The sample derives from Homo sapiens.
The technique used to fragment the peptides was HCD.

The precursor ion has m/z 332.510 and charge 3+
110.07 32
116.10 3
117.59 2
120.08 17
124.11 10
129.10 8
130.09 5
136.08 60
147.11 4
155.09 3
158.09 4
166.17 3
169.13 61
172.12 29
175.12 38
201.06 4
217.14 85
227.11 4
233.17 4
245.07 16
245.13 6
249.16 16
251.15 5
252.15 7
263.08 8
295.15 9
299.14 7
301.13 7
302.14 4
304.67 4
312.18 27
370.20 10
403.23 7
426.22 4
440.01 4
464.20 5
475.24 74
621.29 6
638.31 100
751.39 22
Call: LMLYYHR, fairly confident
Elemental formula: C47H70N12O10S
Calculated mass: 994.5059 Da
Matched intensity: 66%
Backbone bonds with an ion: 5 of 6
Source protein: Cilia- and flagella-associated protein 298 (CFAP298, P57076)
Taxon: Homo sapiens
Residues the ladder does not order: L1-M2
Ion assignments: y4 (638.31) | a2 (217.14) | y3 (475.24) | imm. Y (136.08) | y1 (175.12) | imm. H (110.07) | y2 (312.18) | y5 (751.39) | y2-NH3 (295.15) | int(YH) (301.13) | y4-NH3 (621.29) | b2 (245.13) | int(YYH) (464.20) | y1-NH3 (158.09)